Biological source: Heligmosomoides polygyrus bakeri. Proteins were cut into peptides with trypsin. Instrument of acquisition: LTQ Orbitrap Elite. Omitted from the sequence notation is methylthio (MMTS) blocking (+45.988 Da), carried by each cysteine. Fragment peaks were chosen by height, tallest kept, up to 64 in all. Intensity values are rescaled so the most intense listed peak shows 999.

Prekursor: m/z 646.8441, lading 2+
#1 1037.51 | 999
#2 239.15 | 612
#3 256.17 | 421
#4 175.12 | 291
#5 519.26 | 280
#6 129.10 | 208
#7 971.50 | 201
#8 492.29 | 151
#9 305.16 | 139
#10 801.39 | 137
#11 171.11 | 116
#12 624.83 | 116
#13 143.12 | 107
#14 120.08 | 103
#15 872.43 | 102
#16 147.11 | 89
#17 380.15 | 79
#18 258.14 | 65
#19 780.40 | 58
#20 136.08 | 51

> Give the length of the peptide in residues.
11 residues long.

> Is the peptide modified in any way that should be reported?
No, there is none to report.

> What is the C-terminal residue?
Residue: arginine (R).

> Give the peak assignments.
y1 175.12
y4 492.29
y9 1037.51
y9²⁺ 519.26
b2 256.17
b7 801.39
b8 872.43
b9 971.50
y2-NH3 305.16
b2-NH3 239.15
imm(F) 120.08

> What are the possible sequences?
VRPSMTEAVFR [confident]

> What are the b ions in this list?
b2, b7, b8 and b9.